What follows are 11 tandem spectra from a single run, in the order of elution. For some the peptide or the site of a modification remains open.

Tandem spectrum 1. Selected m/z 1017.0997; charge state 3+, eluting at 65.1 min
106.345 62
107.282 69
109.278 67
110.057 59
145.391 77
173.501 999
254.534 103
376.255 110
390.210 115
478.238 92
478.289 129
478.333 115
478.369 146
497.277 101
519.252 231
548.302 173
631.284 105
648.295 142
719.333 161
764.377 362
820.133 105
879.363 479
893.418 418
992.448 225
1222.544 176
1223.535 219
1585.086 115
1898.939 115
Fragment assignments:
* 376.255 = b1
* 390.210 = y3
* 519.252 = y4
* 548.302 = b3
* 648.295 = y5
* 719.333 = y6
* 764.377 = b5
* 879.363 = y7
* 893.418 = b6
* 992.448 = y8
* 1222.544 = y10
* 1223.535 = b9
Best match: (+304.21)-AGDSEENTDTGNTDDTELC(+57.02)AEESQR at M+1 - 0.95
Intensity explained: 53%

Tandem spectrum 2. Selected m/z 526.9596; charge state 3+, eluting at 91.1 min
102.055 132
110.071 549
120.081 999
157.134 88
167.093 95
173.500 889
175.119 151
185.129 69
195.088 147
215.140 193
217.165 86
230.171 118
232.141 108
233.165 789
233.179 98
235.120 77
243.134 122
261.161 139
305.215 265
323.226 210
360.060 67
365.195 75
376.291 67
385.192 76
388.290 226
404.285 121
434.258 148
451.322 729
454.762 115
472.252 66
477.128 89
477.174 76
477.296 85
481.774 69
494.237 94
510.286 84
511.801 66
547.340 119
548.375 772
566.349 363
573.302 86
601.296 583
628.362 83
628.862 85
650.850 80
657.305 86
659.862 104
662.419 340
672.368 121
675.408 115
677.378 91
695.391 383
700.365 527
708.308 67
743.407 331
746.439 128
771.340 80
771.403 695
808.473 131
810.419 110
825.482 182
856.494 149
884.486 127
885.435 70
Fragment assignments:
* 102.055 = imm. E
* 305.215 = cleaved tag
* 451.322 = y1
* 472.252 = b4
* 566.349 = y2
* 573.302 = a5
* 601.296 = b5
* 672.368 = a6
* 677.378 = y3-H2O
* 695.391 = y3
* 700.365 = b6
* 743.407 = a7
* 771.403 = b7
* 808.473 = y4
* 856.494 = a8
* 884.486 = b8
Best match: RDTVEVALEDK(+304.21) - 0.99
Intensity explained: 35%

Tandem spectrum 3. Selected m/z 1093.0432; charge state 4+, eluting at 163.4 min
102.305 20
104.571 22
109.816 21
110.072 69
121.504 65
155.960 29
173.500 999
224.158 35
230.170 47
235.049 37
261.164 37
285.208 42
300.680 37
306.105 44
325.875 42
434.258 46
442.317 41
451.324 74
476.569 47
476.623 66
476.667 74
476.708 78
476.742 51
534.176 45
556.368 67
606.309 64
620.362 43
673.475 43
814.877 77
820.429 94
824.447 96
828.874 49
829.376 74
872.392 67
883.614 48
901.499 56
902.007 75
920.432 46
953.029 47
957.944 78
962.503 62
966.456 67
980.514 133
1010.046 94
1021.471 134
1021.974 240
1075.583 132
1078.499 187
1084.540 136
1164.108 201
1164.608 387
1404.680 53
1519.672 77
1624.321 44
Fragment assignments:
* 110.072 = imm. H
* 434.258 = b1
* 442.317 = y2++
* 451.324 = y1
* 556.368 = y4++
* 606.309 = b3
* 828.874 = b13++
* 829.376 = b13++ iso1
* 872.392 = b14++
* 883.614 = y2
* 901.499 = y9++
* 902.007 = y9++ iso1
* 920.432 = b15-NH3++
* 1021.471 = b17++
* 1021.974 = b17++ iso1
* 1078.499 = b7
* 1164.108 = y14++
* 1164.608 = y14++ iso1
* 1519.672 = b12
Best match: (+304.21)-EGDTQNEPSGEAHSLGQPPDDTPYEWDLDK(+304.21)K(+304.21) at M+1 - 0.90
Intensity explained: 40%

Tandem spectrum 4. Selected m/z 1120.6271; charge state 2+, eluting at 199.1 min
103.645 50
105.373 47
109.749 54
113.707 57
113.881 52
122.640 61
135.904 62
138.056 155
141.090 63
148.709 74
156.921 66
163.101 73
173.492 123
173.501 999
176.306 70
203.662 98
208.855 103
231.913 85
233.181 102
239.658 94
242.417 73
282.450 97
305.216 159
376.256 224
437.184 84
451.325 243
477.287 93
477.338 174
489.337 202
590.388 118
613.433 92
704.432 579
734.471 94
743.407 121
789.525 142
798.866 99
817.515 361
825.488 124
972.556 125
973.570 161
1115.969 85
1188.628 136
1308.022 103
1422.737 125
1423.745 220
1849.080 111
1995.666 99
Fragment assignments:
* 305.216 = cleaved tag
* 376.256 = b1
* 451.325 = y1
* 489.337 = b2
* 590.388 = b3
* 704.432 = b4
* 789.525 = a5
* 817.515 = b5
* 825.488 = y4
* 972.556 = y5
* 1188.628 = y7
* 1422.737 = y9
* 1423.745 = y9 iso1
Best match: (+304.21)-ALTNLPHTDFTLC(+57.02)K(+304.21) at M+1 - 0.99
Intensity explained: 41%

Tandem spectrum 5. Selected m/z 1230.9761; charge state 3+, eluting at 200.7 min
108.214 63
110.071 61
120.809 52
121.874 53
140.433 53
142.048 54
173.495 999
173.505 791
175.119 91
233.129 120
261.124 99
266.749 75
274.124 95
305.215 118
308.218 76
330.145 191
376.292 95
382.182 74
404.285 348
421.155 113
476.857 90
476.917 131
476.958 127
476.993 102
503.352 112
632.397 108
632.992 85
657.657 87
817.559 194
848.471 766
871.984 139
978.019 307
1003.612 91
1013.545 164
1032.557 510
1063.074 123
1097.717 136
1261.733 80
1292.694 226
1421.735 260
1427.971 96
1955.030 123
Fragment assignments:
* 110.071 = imm. H
* 175.119 = y1
* 233.129 = int(PY-CO)
* 261.124 = int(PY)
* 274.124 = int(C(+57.02)I)
* 305.215 = cleaved tag
* 376.292 = a1
* 404.285 = b1
* 421.155 = int(PYC(+57.02))
* 503.352 = b2
* 632.397 = b3
* 817.559 = y4
* 848.471 = b5
* 871.984 = y12++
* 978.019 = y14++
* 1003.612 = y6
* 1013.545 = y15++
* 1032.557 = b7
* 1063.074 = y16++
* 1421.735 = y22++
* 1955.030 = y14
Best match: (+304.21)-VVETDPSPYC(+57.02)IVAPDTVIHC(+57.02)EGEPIK(+304.21)R at M+1 - 0.99
Intensity explained: 53%

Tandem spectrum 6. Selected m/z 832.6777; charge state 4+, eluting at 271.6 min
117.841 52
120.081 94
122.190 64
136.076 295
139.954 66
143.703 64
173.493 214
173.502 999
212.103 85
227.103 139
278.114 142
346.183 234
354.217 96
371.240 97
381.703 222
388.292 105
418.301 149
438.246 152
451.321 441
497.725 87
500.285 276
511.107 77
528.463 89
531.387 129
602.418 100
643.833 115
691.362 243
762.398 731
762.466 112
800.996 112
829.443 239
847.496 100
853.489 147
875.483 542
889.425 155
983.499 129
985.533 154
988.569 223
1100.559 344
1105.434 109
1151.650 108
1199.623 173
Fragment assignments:
* 120.081 = imm. F
* 136.076 = imm. Y
* 212.103 = int(NP)
* 227.103 = int(EP)
* 278.114 = int(YN)
* 354.217 = y3-NH3
* 371.240 = y3
* 500.285 = y4
* 691.362 = b3
* 762.398 = b4
* 829.443 = y7
* 875.483 = b5
* 985.533 = y9
* 988.569 = b6
* 1100.559 = y10
* 1199.623 = y11
Best match: (+304.21)-EQEAILYNFSSTNPTQVN(+0.98)GVTIDEPVR at M+1 - 0.90
Intensity explained: 47%

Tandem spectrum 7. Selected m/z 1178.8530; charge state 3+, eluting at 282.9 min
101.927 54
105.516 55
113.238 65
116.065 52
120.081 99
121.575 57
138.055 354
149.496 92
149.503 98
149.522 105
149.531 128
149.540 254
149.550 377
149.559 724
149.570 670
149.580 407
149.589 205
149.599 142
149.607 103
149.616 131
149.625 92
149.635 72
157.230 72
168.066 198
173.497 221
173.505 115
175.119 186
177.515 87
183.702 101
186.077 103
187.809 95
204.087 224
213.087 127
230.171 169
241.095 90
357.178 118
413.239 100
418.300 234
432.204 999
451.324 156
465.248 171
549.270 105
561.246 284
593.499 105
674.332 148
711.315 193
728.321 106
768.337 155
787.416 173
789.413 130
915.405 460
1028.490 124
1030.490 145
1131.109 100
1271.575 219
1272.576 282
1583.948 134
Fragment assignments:
* 120.081 = imm. F
* 175.119 = y1
* 357.178 = int(LQD)
* 432.204 = y3
* 465.248 = b1
* 561.246 = y4
* 674.332 = y5
* 711.315 = b3
* 768.337 = b4
* 787.416 = y6
* 915.405 = b5
* 1028.490 = b6
* 1271.575 = b8
* 1272.576 = b8 iso1
Best match: (+304.21)-C(+57.02)MDGFLQDPEGNC(+57.02)VDINEC(+57.02)TSLLEPC(+57.02)R at M+1 - 0.75; alternatively (+304.21)-C(+57.02)MDGFLQDPEGN(+0.98)C(+57.02)VDINEC(+57.02)TSLLEPC(+57.02)R - 0.10; alternatively (+304.21)-C(+57.02)MDGFLQDPEGNC(+57.02)VDIN(+0.98)EC(+57.02)TSLLEPC(+57.02)R - 0.05

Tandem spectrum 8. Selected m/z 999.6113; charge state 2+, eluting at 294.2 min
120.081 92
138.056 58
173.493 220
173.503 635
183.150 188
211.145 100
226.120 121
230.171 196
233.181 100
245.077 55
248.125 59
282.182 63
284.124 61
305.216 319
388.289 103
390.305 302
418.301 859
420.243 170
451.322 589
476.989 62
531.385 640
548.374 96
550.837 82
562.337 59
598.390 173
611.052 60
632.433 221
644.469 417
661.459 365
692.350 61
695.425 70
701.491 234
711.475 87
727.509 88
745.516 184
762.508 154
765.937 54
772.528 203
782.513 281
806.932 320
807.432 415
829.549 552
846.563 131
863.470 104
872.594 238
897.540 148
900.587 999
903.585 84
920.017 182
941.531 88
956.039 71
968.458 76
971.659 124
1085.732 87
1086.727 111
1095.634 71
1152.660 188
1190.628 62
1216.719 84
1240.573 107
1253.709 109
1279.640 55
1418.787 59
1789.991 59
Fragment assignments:
* 120.081 = imm. F
* 305.216 = cleaved tag
* 390.305 = a1
* 418.301 = b1
* 451.322 = y1
* 531.385 = b2
* 598.390 = y2
* 632.433 = b3
* 711.475 = y3
* 727.509 = b4-H2O
* 745.516 = b4
* 782.513 = y4
* 846.563 = b5
* 897.540 = y5
* 903.585 = b6
* 1095.634 = y7
* 1152.660 = y8
* 1216.719 = b9
* 1253.709 = y9
Best match: (+304.21)-IITLTGPTN(+0.98)AIFK(+304.21) - 0.99
Intensity explained: 37%

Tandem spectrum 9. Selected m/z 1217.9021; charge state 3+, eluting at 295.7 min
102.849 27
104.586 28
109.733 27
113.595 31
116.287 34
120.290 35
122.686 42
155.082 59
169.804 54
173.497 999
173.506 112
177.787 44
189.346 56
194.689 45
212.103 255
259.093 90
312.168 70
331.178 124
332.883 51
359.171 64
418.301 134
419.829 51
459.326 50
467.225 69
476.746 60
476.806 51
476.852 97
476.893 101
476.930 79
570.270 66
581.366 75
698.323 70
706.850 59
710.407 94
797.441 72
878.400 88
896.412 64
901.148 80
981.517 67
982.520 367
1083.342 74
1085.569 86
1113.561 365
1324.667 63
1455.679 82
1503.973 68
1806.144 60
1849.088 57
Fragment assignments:
* 212.103 = int(PGG)
* 359.171 = int(PGGF)
* 418.301 = b1
* 467.225 = int(PPSGGA)
* 581.366 = b2
* 710.407 = b3
* 797.441 = b4
* 982.520 = b7
* 1085.569 = a8
* 1113.561 = b8
* 1324.667 = b11
Best match: (+304.21)-LYQ(+0.98)SAGGMPGGMPGGFPGGGAPPSGGASSGPTIEEVD - 0.60

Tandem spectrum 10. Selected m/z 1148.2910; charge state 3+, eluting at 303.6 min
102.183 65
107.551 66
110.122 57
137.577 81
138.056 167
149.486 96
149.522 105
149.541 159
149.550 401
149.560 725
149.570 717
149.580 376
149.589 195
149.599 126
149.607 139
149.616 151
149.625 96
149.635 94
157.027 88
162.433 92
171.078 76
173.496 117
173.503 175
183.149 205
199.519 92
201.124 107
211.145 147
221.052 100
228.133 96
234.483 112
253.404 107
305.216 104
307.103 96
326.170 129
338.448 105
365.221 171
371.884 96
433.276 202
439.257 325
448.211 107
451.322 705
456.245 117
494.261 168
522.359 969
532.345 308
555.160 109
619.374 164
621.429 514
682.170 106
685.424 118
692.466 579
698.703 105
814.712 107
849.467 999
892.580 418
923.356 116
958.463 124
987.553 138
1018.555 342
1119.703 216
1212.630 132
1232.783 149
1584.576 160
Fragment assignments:
* 305.216 = cleaved tag
* 326.170 = int(DPI)
* 433.276 = b1
* 439.257 = int(DPIL)
* 451.322 = y1
* 456.245 = int(LDLN)
* 522.359 = y2
* 532.345 = b2
* 619.374 = b3
* 621.429 = y3
* 692.466 = y4
* 849.467 = b5
* 892.580 = y6
* 1119.703 = y8
* 1232.783 = y9
Best match: (+304.21)-QVSTEPSSTSSSSSDPILDLNISLAVAK(+304.21) at M+1 - 0.90
Intensity explained: 44%

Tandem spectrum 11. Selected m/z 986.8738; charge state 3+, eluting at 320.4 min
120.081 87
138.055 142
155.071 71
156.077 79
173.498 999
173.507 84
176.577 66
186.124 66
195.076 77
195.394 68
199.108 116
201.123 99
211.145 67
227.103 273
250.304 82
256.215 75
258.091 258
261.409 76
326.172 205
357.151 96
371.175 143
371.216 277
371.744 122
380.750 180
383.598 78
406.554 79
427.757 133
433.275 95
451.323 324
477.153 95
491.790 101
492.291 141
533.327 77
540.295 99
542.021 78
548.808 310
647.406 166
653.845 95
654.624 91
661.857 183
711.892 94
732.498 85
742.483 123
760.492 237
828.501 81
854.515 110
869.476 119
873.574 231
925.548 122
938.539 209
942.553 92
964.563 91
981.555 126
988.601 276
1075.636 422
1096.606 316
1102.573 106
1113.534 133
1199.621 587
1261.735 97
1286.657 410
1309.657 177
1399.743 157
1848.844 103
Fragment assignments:
* 371.175 = int(PC(+57.02)L)
* 433.275 = b1
* 647.406 = b3
* 732.498 = a4
* 742.483 = b4-H2O
* 760.492 = b4
* 828.501 = y8
* 873.574 = b5
* 988.601 = b6
* 1075.636 = b7
* 1102.573 = y10
* 1199.621 = y11
* 1286.657 = y12
* 1399.743 = y13
Best match: (+304.21)-QITIIDSPC(+57.02)LIISPC(+57.02)NSPTALALR at M+1 - 0.99
Intensity explained: 30%

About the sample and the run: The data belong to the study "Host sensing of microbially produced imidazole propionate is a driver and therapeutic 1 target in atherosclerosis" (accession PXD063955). The sample originates from Mus musculus. The sample was digested using trypsin. Tandem mass spectra were obtained on Orbitrap Fusion by means of HCD fragmentation.